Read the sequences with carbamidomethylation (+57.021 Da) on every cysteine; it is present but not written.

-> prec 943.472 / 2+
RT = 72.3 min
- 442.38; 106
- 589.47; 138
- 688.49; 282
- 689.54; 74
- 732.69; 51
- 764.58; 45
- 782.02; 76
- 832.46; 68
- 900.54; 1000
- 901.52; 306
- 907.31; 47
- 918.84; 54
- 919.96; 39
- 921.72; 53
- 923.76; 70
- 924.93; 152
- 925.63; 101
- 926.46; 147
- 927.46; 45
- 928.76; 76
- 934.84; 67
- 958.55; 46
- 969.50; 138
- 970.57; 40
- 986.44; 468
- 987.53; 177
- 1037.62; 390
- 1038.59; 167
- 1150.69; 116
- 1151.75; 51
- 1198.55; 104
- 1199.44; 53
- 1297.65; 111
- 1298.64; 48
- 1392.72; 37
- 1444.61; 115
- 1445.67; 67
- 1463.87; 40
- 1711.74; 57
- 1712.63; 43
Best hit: YCVANQLHPDVFPAVR
Conf.: 99%
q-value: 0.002
Source protein: Sphingosine-1-phosphate lyase (DPL1, Q05567)
Position in protein: 191-206
Neutral mass: 1884.929 Da
Order not shown by the fragments: Y1-C2, N5-Q6, P9-D10, P13-V15
Fragment assignments: y4 at 442.38; y5 at 589.47; y6 at 688.49; y8 at 900.54; y9 at 1037.62; y10 at 1150.69; y12 at 1392.72; y13 at 1463.87; y13 2+ at 732.69; y14 2+ at 782.02; b8 at 986.44; b10 at 1198.55; b11 at 1297.65; b12 at 1444.61; b15 at 1711.74; b7-NH3 at 832.46; b8-NH3 at 969.50; a8 at 958.55; y6 iso1 at 689.54; y8 iso1 at 901.52; b8-NH3 iso1 at 970.57; b8 iso1 at 987.53; y9 iso1 at 1038.59; y10 iso1 at 1151.75; b10 iso1 at 1199.44; b11 iso1 at 1298.64; b12 iso1 at 1445.67; b15 iso1 at 1712.63

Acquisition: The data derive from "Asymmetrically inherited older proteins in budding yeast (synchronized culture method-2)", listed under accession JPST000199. The biological material was derived from Saccharomyces cerevisiae. Sample conditions: run type: fraction series; material: daughter cells; time: one synchronized cell cycle from virgin G1 cells; fraction: 15. The protease used was trypsin. Measurements were performed with LTQ Orbitrap as the instrument. Low-resolution MS/MS; allow 0.5 m/z on fragment masses.